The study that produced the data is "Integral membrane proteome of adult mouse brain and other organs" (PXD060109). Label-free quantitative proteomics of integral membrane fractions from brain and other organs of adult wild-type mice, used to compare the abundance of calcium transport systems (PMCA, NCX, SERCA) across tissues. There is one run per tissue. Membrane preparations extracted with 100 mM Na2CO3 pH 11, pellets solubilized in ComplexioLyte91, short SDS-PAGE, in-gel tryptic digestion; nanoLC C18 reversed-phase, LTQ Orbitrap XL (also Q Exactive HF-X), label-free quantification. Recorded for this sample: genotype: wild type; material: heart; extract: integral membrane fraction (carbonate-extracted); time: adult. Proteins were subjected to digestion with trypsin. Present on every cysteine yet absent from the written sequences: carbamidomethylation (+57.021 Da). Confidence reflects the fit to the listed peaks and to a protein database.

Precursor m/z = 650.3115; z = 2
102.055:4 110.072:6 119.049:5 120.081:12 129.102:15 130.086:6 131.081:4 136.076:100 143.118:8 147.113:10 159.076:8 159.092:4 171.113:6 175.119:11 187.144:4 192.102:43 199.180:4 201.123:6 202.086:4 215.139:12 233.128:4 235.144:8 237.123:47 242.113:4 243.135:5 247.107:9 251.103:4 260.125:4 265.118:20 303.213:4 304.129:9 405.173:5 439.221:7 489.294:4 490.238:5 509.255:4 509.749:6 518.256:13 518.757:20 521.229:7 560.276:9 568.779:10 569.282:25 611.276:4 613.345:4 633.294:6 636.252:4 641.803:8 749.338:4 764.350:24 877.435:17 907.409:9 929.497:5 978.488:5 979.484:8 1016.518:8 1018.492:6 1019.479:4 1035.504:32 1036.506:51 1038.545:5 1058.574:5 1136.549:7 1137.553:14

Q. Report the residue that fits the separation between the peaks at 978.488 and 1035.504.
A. The two peaks differ by 57.016; this matches glycine (G), residue mass 57.021.

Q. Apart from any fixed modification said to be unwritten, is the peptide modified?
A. No modification to report.

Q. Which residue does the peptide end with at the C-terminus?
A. Lysine, written K.

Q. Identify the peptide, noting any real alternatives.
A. YTGTLDCWRK
Estimated probability: 0.99
Other contenders: n/a

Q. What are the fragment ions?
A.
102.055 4 unassigned
110.072 6 unassigned
119.049 5 unassigned
120.081 12 unassigned
129.102 15 y1-H2O
130.086 6 y1-NH3
131.081 4 internal-TG-CO
136.076 100 imm Y
143.118 8 unassigned
147.113 10 y1
159.076 8 internal-TG
159.092 4 imm W
171.113 6 unassigned
175.119 11 unassigned
187.144 4 internal-TL-CO
192.102 43 unassigned
199.180 4 unassigned
201.123 6 unassigned
202.086 4 unassigned
215.139 12 internal-TL
233.128 4 unassigned
235.144 8 unassigned
237.123 47 a2
242.113 4 internal-TGT-H2O
243.135 5 unassigned
247.107 9 b2-H2O
251.103 4 unassigned
260.125 4 internal-TGT
265.118 20 b2
303.213 4 y2
304.129 9 b3-H2O
405.173 5 b4-H2O
439.221 7 y6^2
489.294 4 y3
490.238 5 unassigned
509.255 4 y8-H2O^2
509.749 6 unassigned
518.256 13 y8^2
518.757 20 unassigned
521.229 7 unassigned
560.276 9 unassigned
568.779 10 y9^2
569.282 25 unassigned
611.276 4 unassigned
613.345 4 unassigned
633.294 6 b6-H2O
636.252 4 unassigned
641.803 8 precursor-NH3^2
749.338 4 unassigned
764.350 24 y5
877.435 17 y6
907.409 9 unassigned
929.497 5 unassigned
978.488 5 y7
979.484 8 unassigned
1016.518 8 unassigned
1018.492 6 unassigned
1019.479 4 unassigned
1035.504 32 y8
1036.506 51 unassigned
1038.545 5 unassigned
1058.574 5 unassigned
1136.549 7 y9
1137.553 14 unassigned

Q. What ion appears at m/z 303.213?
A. mz=303.213; ion=y2; description=the last 2 residues (RK), charge 1+

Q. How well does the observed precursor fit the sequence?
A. The mass error is +0.5 ppm, as the calculated m/z is 650.3112.

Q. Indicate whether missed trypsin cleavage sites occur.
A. 1; cleavage was missed after R9.

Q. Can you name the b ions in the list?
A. b2.